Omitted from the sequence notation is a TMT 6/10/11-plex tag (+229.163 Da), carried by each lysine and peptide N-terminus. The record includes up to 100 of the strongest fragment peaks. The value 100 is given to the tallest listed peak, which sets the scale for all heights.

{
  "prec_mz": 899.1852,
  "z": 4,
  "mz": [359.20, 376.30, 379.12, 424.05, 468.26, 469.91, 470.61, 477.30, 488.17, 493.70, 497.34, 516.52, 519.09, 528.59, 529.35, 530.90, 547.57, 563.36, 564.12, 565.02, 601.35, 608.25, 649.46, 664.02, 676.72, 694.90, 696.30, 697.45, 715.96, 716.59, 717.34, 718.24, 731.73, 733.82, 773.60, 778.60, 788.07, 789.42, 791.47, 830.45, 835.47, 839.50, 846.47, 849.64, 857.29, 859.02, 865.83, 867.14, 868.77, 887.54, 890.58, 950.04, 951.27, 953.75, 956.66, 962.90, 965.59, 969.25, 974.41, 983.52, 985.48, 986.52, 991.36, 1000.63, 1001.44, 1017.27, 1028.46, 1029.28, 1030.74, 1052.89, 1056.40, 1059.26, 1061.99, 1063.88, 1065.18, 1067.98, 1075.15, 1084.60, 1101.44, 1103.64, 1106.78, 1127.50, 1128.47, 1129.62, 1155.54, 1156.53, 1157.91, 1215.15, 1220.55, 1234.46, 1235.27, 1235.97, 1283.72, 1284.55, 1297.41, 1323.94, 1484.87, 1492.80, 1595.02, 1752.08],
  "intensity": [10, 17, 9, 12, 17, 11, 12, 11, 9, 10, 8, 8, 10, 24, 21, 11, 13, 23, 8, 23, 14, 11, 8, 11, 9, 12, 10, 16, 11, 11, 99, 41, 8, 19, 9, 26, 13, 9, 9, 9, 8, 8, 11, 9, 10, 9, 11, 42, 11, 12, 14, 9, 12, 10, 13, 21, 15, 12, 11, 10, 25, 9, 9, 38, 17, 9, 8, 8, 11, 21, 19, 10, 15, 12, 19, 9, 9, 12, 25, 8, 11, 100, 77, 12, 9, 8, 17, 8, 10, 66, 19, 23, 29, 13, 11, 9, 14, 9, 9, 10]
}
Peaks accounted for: 376.30 -> y1 +K, 717.34 -> y4 +PED, 974.41 -> y6 +EQ, 1103.64 -> y7 +E, 1000.63 -> y15++, 1065.18 -> y16++ +E, 1234.46 -> y20++, 857.29 -> b5, 985.48 -> b6 +Q, 1056.40 -> b7 +A, 1127.50 -> b8 +A, 563.36 -> b3-H3PO4, 359.20 -> y4++ or y1-NH3, 718.24 -> y4 isotope, 986.52 -> b6 isotope, 1128.47 -> b8 isotope
First choice: S[+79.9663]PS[+79.9663]PVQAAPVAAEPVLDTLEEEEQPEDK 90%
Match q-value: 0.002
Order taken from the database: S1-V5, P9-A12, P14-E21, E23-Q24, P25-D27

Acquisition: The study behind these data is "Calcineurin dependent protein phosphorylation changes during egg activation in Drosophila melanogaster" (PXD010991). The sample under study is from Drosophila melanogaster. The study examines how the calcium-activated phosphatase calcineurin regulates protein phosphorylation and abundance during egg stimulation in Drosophila. Mature oocytes and activated unfertilized eggs from control females and from females with germline calcineurin perturbation (CanB2 knockdown or constitutively active CnA) were compared by TMT10plex-labelled global proteomics and TiO2-enriched phosphoproteomics. Recorded for this sample: material: mature oocytes and activated unfertilized eggs (mixed in TMT set); extract: global proteome (high-pH reversed-phase fractions combined); mixed conditions: control and calcineurin-perturbed germline, oocyte and activated egg. The proteins underwent trypsin digestion. Note that the instrument was Orbitrap Fusion. The fragment scans are low resolution (about ±0.5 m/z).